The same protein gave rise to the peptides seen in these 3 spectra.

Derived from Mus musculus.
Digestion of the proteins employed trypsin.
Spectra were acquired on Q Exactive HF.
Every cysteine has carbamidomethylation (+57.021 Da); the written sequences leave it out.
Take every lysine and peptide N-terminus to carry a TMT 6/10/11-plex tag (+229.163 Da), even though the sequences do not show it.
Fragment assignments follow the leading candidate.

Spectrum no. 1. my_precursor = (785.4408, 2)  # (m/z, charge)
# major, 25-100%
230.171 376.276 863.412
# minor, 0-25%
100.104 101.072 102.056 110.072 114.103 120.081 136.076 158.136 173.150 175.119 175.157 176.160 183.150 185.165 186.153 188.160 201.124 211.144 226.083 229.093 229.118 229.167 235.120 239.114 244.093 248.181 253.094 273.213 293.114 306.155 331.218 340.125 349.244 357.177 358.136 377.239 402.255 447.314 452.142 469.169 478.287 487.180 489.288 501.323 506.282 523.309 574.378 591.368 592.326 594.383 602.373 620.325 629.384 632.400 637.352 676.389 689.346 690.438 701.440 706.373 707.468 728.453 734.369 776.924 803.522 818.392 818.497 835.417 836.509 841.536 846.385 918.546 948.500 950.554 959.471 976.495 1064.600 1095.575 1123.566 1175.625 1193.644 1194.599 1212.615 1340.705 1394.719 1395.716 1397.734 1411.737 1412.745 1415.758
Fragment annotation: y1 +K (376.276) | y2 +A (447.314) | y3 +F (594.383) | y4 +L (707.468) | y5 +E (836.509) | y6 +N (950.554) | y7 +N (1064.600) | y8 +E (1193.644) | b1 +F (377.239) | b2 +E (506.282) | b3 +N (620.325) | b4 +N (734.369) | b5 +E (863.412) | b6 +L (976.495) | b7 +F (1123.566) | b8 +A (1194.599) | y4-NH3 (690.438) | y5-H2O (818.497) | y8-H2O (1175.625) | b5-NH3 (846.385) | b6-NH3 (959.471) | a1 (349.244) | a2 (478.287) | a3 (592.326) | a4 (706.373) | a5 (835.417) | a6 (948.500) | a7 (1095.575) | p-NH3++ (776.924) | EN-H2O internal (226.083) | NN internal (229.093) | EN internal (244.093) | ENN-H2O internal (340.125) | NEL internal (357.177) | ENN internal (358.136) | ENNE internal (487.180) | immonium E (102.056) | immonium F (120.081) | whole tag (230.171)
First choice: FENNELFAK (confidence 99%)

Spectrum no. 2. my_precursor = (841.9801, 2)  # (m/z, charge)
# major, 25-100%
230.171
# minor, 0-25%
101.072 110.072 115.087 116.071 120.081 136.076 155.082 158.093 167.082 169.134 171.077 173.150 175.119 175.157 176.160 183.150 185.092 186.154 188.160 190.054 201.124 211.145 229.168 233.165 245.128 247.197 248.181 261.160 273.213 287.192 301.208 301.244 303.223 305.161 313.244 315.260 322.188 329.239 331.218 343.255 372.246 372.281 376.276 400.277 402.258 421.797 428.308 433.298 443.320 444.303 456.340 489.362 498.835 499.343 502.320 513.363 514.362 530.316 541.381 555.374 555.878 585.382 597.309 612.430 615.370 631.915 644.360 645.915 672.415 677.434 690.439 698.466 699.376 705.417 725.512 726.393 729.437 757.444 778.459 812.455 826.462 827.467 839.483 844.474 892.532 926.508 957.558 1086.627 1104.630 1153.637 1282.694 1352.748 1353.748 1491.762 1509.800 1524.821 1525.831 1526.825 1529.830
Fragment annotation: y1 +R (175.119) | y2 +F (322.188) | y6 (726.393) | y7 +I (839.483) | y8 +S (926.508) | y10 +NL (1153.637) | y12 +AQ (1352.748) | b1 +T (331.218) | b2 +A (402.258) | b3 +Q (530.316) | b4 +N (644.360) | b5 +L (757.444) | b6 +S (844.474) | b7 +I (957.558) | b8 +F (1104.630) | y1-NH3 (158.093) | y2-NH3 (305.161) | b6-H2O (826.462) | b8-H2O (1086.627) | a1 (303.223) | a3 (502.320) | immonium Q (101.072) | immonium F (120.081) | whole tag (230.171)
First choice: TAQNLSIFLGSFR (confidence 99%)

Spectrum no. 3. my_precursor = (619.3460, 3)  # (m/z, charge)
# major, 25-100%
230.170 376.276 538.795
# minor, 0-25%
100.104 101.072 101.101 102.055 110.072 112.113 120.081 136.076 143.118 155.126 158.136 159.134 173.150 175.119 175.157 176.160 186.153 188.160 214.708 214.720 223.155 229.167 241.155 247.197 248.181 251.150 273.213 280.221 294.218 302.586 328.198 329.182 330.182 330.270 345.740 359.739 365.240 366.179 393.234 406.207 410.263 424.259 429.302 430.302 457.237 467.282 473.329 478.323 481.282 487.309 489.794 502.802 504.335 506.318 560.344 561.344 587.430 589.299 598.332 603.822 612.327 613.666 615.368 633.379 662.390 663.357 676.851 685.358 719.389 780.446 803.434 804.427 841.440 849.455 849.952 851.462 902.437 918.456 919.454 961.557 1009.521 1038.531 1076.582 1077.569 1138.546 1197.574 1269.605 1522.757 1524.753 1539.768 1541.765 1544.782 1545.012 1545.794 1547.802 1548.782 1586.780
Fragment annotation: y1 +K (376.276) | y2 +Q (504.335) | y3 +E (633.379) | y4 +F (780.446) | y6 +ND (1009.521) | y8 +ME (1269.605) | b1 +K (587.430) | b1++ (294.218) | b2++ +M (359.739) | b3++ +E (424.259) | b4 +N (961.557) | b4++ (481.282) | b5 +D (1076.582) | b5++ (538.795) | b6++ +F (612.327) | b7++ +E (676.851) | y2-NH3 (487.309) | y3-H2O (615.368) | b6-NH3++ (603.822) | p-NH3+++ (613.666) | immonium Q (101.072) | immonium E (102.055) | immonium F (120.081) | whole tag (230.170)
First choice: KMENDFEQK (confidence 99%)

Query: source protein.
Protein diaphanous homolog 1 (Diaph1, O08808).

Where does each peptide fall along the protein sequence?
KMENDFEQK (495-503), FENNELFAK (789-797), TAQNLSIFLGSFR (839-851).

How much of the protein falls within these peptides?
The protein has 1255 residues and they cover 31 of them (2%).